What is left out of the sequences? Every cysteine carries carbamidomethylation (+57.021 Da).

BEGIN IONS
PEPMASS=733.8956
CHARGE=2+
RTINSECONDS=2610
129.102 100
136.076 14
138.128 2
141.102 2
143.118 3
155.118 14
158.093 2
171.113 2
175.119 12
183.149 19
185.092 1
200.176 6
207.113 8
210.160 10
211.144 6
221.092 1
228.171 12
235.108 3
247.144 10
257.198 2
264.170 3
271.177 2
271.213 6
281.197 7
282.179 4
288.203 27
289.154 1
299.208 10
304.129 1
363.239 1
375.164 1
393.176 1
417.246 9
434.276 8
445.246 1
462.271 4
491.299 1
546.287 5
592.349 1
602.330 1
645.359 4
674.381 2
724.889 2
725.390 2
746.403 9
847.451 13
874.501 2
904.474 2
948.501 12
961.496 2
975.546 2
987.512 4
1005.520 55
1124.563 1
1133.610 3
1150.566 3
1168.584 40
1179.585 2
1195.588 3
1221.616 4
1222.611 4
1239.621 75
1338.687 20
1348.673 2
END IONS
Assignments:
  136.076 imm. Y
  143.118 internal VA-CO
  158.093 y1-NH3
  171.113 internal VA
  175.119 y1
  200.176 a2
  207.113 internal AY-CO
  210.160 b2-H2O
  211.144 b2-NH3
  221.092 internal YG
  228.171 b2
  235.108 internal AY
  271.177 y2-NH3
  271.213 a3
  281.197 b3-H2O
  282.179 b3-NH3
  288.203 y2
  299.208 b3
  393.176 internal AYGT
  417.246 y3
  434.276 a4
  445.246 b4-NH3
  462.271 b4
  546.287 y4
  602.330 b6-H2O
  645.359 y5
  724.889 p-H2O^2+
  725.390 p-H2O^2+ 13C
  746.403 y6
  847.451 y7
  904.474 b9-NH3
  948.501 y8
  987.512 y9-H2O
  1005.520 y9
  1150.566 y10-H2O
  1168.584 y10
  1179.585 b11
  1221.616 y11-H2O
  1222.611 y11-H2O 13C
  1239.621 y11
  1338.687 y12
Leading candidate: KVAYGTTTVEEIR [very strong]
PTMs: none; Formula: C64H107N17O22; Calculated monoisotopic mass: 1465.7777 Da; Precursor error: -0.7 ppm; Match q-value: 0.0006; Observed mass: 1465.777 Da; Residues the ladder does not order: none

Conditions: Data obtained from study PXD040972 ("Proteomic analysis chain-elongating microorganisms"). Cleaved with trypsin. Spectra were recorded on Q Exactive using HCD fragmentation.